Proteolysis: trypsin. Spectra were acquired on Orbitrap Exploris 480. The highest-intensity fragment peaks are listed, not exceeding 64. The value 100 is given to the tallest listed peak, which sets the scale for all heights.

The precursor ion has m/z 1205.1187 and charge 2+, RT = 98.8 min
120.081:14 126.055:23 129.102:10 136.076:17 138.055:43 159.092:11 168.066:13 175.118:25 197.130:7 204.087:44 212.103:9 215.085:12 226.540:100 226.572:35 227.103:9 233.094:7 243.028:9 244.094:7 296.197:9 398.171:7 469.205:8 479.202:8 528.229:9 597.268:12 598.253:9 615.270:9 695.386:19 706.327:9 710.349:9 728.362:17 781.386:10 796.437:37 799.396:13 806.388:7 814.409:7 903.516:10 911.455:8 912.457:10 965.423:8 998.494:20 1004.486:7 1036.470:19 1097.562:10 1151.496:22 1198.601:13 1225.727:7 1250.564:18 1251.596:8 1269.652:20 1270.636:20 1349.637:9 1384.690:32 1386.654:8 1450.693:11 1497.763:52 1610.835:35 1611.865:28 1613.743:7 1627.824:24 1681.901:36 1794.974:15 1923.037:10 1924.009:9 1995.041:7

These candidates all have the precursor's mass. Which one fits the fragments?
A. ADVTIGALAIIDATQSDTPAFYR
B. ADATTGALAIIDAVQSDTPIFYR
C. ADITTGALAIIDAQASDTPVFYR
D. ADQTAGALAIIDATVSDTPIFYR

Candidate D.

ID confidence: 99%
Fragment matches: y1 = 175.118, y5 = 695.386, y6 = 796.437, y7 = 911.455, y8 = 998.494, y9 = 1097.562, y10 = 1198.601, y11 = 1269.652, y12 = 1384.690, y13 = 1497.763, y14 = 1610.835, y15 = 1681.901, y16 = 1794.974, y18 = 1923.037, b7 = 615.270, b8 = 728.362, b9 = 799.396, b4-H2O = 398.171, b5-H2O = 469.205, b7-H2O = 597.268, b7-NH3 = 598.253, b8-H2O = 710.349, b9-H2O = 781.386, internal-DQ = 244.094, imm F = 120.081, imm Y = 136.076